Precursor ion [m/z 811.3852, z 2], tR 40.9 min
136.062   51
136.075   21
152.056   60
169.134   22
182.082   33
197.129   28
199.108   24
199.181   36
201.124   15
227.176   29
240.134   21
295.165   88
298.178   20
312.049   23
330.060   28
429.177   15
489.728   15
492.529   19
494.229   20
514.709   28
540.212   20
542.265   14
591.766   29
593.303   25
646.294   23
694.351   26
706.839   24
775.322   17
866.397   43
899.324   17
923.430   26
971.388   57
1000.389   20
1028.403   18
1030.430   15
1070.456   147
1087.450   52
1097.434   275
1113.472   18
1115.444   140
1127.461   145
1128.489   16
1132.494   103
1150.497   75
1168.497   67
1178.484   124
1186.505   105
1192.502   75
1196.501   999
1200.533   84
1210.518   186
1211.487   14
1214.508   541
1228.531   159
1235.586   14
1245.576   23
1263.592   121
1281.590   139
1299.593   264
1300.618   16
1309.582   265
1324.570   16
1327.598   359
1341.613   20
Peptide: VPTSAHTGDGM(ox)GSLIY 99%
Modified residues: oxidation on M11
Share of listed intensity explained: 60%
Backbone bonds with an ion: 11 of 15
Protein: Eukaryotic translation initiation factor 5B (EIF5B, O60841)
Residues whose order the peaks leave open: V1-P2, S4-H6, G8-D9
Fragment annotation: imm Y 136.075; a2 169.134; y1 182.082; b2 197.129; int PT 199.108; int LI-CO 199.181; int SL 201.124; int LI 227.176; y2 295.165; b3 298.178; b6 593.303; b7 694.351; b9 866.397; b10 923.430; b11 1070.456; b12 1127.461; b13-H2O 1196.501; b13 1214.508; b14-CH4SO 1263.592; a14 1299.593; b14-H2O 1309.582; y13 1324.570; b14 1327.598

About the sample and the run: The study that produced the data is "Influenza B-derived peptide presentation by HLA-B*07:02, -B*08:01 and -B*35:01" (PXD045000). The sample was taken from Homo sapiens. Conditions of this sample: strain: C1R.B*35:01; material: B-lymphoblastoid cells; genotype: transfected with HLA-B*35:01; treatment: uninfected; extract: HLA class I peptides immunopurified with W6/32 antibody; fraction: pool 1. No protease digestion was performed before the peptides were measured. The spectra were recorded on Q Exactive.